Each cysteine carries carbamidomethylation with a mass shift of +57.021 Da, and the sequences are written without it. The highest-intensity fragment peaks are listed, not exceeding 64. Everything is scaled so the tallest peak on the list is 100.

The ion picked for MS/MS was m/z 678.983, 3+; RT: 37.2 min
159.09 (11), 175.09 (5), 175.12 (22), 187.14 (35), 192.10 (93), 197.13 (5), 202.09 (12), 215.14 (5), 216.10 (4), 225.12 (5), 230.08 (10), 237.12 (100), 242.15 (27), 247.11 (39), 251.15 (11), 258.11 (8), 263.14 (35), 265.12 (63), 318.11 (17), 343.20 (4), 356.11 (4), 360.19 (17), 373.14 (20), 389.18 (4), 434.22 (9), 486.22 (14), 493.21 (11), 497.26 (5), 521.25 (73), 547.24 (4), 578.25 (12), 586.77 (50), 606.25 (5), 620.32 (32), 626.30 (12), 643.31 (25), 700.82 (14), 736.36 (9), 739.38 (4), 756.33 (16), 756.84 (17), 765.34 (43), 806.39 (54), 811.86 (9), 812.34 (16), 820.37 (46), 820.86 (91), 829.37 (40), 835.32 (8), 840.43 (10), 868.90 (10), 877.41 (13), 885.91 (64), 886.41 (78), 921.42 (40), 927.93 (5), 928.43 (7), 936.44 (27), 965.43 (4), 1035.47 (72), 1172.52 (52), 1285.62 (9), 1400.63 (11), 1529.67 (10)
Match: YTIQEDIHNDWVSCVR - 0.99
Calculated monoisotopic mass: 2033.9265 Da; Intensity explained: 79%; Cleavages seen: 14 of 15; Observed mass: 2033.927 Da; Residues the ladder does not order: C14-V15
Fragment assignments:
m/z 175.12: y_1 +R
m/z 434.22: y_3 +CV
m/z 521.25: y_4 +S
m/z 620.32: y_5 +V
m/z 806.39: y_6 +W
m/z 921.42: y_7 +D
m/z 1035.47: y_8 +N
m/z 1172.52: y_9 +H
m/z 586.77: y_9 2+
m/z 1285.62: y_10 +I
m/z 643.31: y_10 2+
m/z 1400.63: y_11 +D
m/z 700.82: y_11 2+
m/z 1529.67: y_12 +E
m/z 765.34: y_12 2+
m/z 829.37: y_13 2+ +Q
m/z 885.91: y_14 2+ +I
m/z 936.44: y_15 2+ +T
m/z 265.12: b_2 +YT
m/z 578.25: y_9-NH3 2+
m/z 756.33: y_12-H2O 2+
m/z 820.37: y_13-H2O 2+
m/z 820.86: y_13-NH3 2+
m/z 877.41: y_14-NH3 2+
m/z 927.93: y_15-NH3 2+
m/z 247.11: b_2-H2O
m/z 360.19: b_3-H2O
m/z 237.12: a_2
m/z 187.14: int. TI-CO
m/z 197.13: int. TI-H2O
m/z 215.14: int. TI
m/z 242.15: int. IQ
m/z 251.15: int. IH
m/z 258.11: int. QE
m/z 343.20: int. TIQ
m/z 373.14: int. QED
m/z 159.09: imm(W)
m/z 886.41: y_14 2+ 13C
m/z 928.43: y_15-NH3 2+ 13C

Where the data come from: The sample analysed here came from Nezara viridula. Sample conditions: material: salivary glands; sex and stage: mature female; extract: soluble protein extract, trypsin digest. Protease: trypsin. Mass spectrometer used: Q Exactive Plus.